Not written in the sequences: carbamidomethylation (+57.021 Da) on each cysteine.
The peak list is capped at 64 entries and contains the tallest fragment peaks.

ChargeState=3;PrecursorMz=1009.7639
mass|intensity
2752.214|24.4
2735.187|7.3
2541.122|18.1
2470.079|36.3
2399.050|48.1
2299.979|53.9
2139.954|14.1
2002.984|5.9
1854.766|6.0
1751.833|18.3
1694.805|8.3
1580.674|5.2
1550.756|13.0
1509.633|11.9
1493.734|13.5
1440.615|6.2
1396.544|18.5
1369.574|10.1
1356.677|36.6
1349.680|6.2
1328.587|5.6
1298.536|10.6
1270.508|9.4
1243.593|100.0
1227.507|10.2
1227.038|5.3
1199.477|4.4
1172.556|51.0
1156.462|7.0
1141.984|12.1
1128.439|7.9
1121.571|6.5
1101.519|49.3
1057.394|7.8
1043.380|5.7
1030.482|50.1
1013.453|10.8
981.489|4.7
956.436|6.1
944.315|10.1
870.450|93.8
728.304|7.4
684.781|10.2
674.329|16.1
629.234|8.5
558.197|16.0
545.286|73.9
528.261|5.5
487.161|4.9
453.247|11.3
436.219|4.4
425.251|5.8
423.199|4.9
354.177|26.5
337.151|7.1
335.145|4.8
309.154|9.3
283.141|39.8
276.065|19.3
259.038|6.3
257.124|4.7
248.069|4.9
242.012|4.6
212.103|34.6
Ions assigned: y4 at 545.286 | y5 at 674.329 | y7 at 870.450 | y8 at 1030.482 | y9 at 1101.519 | y10 at 1172.556 | y11 at 1243.593 | y12 at 1356.677 | y13 at 1493.734 | y14 at 1550.756 | y16 at 1694.805 | y17 at 1751.833 | y18^2 at 956.436 | y19^2 at 1013.453 | y20 at 2139.954 | y21 at 2299.979 | y22 at 2399.050 | y23 at 2470.079 | y24 at 2541.122 | y26 at 2752.214 | b2 at 276.065 | b4 at 487.161 | b5 at 558.197 | b6 at 629.234 | b7 at 728.304 | y4-NH3 at 528.261 | y21-NH3^2 at 1141.984 | y23-NH3^2 at 1227.038 | y26-NH3 at 2735.187 | a2 at 248.069 | internal PN at 212.103 | internal NAA at 257.124 | internal PNA at 283.141 | internal PNAA at 354.177 | internal PNAAV at 453.247
Rank 1: DCPNAAVCNNCGGSGHIAAACPVEPLCR (99%)
Elemental formula: C119H191N41O42S5
Precursor error: +0.8 ppm
Explained intensity: 81%
Bonds covered: 20 of 27
Protein match: CCHC-type domain-containing protein (LOC112289768, A0A2K1JQB7)
Residues: 81-108
Order taken from the database: D1-C2, P3-N4, G13-S14, P22-V23, P25-R28

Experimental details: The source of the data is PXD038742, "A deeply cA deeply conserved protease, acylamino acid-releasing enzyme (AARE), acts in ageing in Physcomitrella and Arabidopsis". Recorded for this sample: organism: Physcomitrella patens. Cleaved with trypsin. Spectra from Q Exactive.